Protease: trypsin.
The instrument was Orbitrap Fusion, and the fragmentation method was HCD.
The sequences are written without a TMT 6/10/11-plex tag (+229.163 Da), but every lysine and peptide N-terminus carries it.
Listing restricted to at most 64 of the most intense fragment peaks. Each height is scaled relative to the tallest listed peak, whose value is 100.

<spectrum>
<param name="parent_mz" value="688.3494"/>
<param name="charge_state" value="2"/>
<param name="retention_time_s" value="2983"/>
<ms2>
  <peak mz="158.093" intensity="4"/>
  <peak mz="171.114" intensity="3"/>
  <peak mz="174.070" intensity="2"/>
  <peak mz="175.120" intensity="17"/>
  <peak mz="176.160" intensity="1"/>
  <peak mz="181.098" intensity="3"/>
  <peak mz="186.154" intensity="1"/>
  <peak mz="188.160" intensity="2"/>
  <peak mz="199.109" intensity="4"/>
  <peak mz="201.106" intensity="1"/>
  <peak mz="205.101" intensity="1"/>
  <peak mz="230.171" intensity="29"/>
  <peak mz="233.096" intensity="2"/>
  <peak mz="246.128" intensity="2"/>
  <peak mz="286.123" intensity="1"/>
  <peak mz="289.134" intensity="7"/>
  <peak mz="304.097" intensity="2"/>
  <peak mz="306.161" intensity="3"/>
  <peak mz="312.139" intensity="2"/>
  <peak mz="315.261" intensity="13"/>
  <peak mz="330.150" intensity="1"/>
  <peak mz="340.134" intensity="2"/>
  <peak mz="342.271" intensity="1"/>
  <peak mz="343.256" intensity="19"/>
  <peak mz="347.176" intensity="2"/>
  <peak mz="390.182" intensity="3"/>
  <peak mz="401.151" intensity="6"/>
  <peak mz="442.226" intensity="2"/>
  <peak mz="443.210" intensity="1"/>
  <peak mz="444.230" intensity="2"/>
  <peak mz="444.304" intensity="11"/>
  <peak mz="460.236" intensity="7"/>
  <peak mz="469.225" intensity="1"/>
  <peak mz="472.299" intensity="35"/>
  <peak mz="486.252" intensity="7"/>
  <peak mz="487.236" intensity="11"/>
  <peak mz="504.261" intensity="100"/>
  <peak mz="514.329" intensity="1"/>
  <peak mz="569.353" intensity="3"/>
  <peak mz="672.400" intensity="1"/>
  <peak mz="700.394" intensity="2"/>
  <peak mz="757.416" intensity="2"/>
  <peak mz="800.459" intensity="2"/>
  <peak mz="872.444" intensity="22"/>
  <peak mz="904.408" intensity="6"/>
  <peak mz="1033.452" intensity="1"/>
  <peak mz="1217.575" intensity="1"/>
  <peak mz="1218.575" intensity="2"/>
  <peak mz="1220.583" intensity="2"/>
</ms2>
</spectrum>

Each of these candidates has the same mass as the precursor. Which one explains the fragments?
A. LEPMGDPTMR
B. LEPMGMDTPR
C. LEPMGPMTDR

A = LEPMGDPTMR.

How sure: 99%
Fragment ions:
- 504.261: y4
- 472.299: b2
- 230.171: intact tag
- 872.444: b6
- 343.256: b1
- 175.120: y1
- 315.261: a1
- 444.304: a2
- 487.236: y4-NH3
- 289.134: y2-NH3
- 486.252: y4-H2O
- 904.408: y8
- 401.151: int PMGD
- 199.109: int PT
- 158.093: y1-NH3
- 306.161: y2
- 181.098: int PT-H2O
- 171.114: int PT-CO
- 390.182: y3-NH3
- 569.353: b3
- 700.394: b4
- 757.416: b5
- 304.097: int MGD
- 233.096: int TM
- 1033.452: y9
- 672.400: a4
- 205.101: int TM-CO
- 286.123: int PMG
- 330.150: y6-NH3 2+